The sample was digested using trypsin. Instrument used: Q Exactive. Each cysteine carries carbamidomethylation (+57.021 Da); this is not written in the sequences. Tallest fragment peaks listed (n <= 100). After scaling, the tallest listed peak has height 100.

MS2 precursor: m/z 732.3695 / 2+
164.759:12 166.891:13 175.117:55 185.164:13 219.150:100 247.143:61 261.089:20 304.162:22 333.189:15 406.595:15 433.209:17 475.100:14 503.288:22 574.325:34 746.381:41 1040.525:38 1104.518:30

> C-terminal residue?
It is arginine (R).

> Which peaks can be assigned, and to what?
y1 175.117, y3 333.189, y5 503.288, y6 574.325, y8 746.381, y12 1104.518, b2 247.143, a2 219.150

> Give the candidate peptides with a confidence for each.
FVLGGPM[Oxidation]GDAGLTGR
Confidence: almost certain